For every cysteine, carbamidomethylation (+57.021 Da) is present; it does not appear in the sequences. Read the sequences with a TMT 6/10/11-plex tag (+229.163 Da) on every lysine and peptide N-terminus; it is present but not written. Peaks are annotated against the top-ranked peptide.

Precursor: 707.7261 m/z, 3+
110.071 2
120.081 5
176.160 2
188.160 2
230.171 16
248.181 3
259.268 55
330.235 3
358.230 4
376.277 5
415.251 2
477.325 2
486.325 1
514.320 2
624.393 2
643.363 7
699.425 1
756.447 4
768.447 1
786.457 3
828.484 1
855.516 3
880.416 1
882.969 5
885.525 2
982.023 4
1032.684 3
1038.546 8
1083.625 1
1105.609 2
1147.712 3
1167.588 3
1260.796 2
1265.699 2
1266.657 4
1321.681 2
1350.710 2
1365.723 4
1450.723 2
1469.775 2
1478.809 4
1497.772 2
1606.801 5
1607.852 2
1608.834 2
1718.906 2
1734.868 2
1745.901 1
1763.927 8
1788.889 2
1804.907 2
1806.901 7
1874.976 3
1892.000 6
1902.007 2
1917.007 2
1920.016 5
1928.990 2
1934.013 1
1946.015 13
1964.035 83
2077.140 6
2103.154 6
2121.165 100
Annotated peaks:
y1 +K: 376.277
y2 +T: 477.325
y3 +F: 624.393
y5 +GF: 828.484
y8 +E(+21.98)ST: 1167.588
y9 +V: 1266.657
y10 +V: 1365.723
y11 +I: 1478.809
y12 +E: 1607.852
b1 +Q: 358.230
b2 +G: 415.251
b3 +V: 514.320
b4 +E: 643.363
b5 +I: 756.447
b6 +V: 855.516
b8 +VE(+21.98): 1105.609
b11 +STG: 1350.710
b12 +F: 1497.772
b14 +FT: 1745.901
a1: 330.235
a3: 486.325
a12: 1469.775
p: 2121.165
imm. F: 120.081
whole tag: 230.171
Rank 1: QGVEIVVESTGFFTK and a sodium ion in place of a proton (+21.982 Da), position not fixed by the fragments (90%)
Protein match: Glyceraldehyde-3-phosphate dehydrogenase 1 (gapA, P09124)
Location: 88-102
Measured neutral mass: 2120.156 Da

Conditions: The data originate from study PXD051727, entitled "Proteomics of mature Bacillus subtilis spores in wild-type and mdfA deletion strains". Sample source (organism): Bacillus subtilis PY79. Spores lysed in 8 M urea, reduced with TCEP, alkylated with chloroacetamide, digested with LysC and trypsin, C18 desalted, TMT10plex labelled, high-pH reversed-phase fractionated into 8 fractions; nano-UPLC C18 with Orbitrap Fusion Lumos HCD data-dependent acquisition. Sample details: strain: PY79; material: mature spores; extract: high pH reversed-phase peptide fraction; fraction: 5. Proteolysis: trypsin.